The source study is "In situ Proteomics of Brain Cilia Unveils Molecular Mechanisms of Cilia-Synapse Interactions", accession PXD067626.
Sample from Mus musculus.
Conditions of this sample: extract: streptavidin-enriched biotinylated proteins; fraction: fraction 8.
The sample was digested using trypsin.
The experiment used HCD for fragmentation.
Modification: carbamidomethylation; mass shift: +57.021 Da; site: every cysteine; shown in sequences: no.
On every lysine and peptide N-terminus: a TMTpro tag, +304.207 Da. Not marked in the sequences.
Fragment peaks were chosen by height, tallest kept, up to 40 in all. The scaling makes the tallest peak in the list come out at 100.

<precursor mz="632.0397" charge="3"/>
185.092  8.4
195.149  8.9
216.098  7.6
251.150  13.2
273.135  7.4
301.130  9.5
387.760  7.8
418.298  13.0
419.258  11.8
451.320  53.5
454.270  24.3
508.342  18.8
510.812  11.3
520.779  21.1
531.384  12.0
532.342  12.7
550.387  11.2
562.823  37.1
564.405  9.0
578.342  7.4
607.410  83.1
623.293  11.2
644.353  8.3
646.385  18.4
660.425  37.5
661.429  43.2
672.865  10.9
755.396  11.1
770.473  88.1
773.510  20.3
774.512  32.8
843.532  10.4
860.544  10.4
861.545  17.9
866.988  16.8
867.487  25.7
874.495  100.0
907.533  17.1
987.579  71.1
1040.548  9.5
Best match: NINIDIHYGVK (0.99)
Formula: C74[13C]14H142N18[15N]4O23
Share of listed intensity explained: 62%
Bonds covered: 9 of 10
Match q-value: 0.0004
Protein match: Cytoplasmic dynein 1 heavy chain 1 (Dync1h1, Q9JHU4)
Position in protein: 100-110
Species: Mus musculus
Precursor neutral mass: 1893.097 Da
Peptide ends: one end was not made by the enzyme
Ion assignments: 251.150 internal-IH; 273.135 internal-HY-CO; 301.130 internal-HY; 419.258 b1; 451.320 y1; 454.270 y5^2; 510.812 y6^2; 532.342 b2; 550.387 y2; 562.823 b7^2; 607.410 y3; 644.353 b8^2; 646.385 b3; 672.865 b9^2; 770.473 y4; 874.495 b5; 907.533 y5; 987.579 b6